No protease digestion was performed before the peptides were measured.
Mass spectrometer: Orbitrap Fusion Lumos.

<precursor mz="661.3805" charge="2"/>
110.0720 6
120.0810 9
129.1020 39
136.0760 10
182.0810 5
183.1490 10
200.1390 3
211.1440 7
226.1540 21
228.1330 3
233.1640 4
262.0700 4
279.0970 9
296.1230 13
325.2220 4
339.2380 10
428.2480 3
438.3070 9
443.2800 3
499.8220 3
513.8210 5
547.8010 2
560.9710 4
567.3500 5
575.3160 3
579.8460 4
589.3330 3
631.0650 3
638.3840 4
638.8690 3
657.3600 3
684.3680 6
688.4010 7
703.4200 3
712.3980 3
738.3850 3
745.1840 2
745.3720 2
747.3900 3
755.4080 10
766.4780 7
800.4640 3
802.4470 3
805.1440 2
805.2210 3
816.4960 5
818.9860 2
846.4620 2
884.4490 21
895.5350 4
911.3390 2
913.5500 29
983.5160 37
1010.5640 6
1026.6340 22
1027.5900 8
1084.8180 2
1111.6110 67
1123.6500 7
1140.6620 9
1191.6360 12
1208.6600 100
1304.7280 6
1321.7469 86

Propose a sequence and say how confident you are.
LPKVEAKFINY, probability 99%

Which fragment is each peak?
F immonium 120.0810 | Y immonium 136.0760 | y1 182.0810 | a2 183.1490 | int. AK 200.1390 | b2 211.1440 | int. PK 226.1540 | int. IN 228.1330 | y2-NH3 279.0970 | y2 296.1230 | int. PKV 325.2220 | b3 339.2380 | int. KVEA 428.2480 | b4 438.3070 | b9++ 513.8210 | y9-NH3++ 547.8010 | b5 567.3500 | b6 638.3840 | y5 684.3680 | y6-NH3 738.3850 | y6 755.4080 | b7 766.4780 | y7 884.4490 | b8-H2O 895.5350 | b8 913.5500 | y8 983.5160 | b9 1026.6340 | y9 1111.6110 | b10-NH3 1123.6500 | b10 1140.6620 | y10-NH3 1191.6360 | y10 1208.6600 | p 1321.7469

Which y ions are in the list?
y1, y2, y5, y6, y7, y8, y9 and y10.

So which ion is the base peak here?
The signal at m/z 1208.6600 is annotated y10: the last 10 residues (PKVEAKFINY), charge 1+.

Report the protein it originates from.
Nucleophosmin (NPM1, P06748, Homo sapiens), residues 261 to 271.

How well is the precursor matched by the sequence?
The calculated m/z equals 661.3794; accordingly, the error equals +1.7 ppm.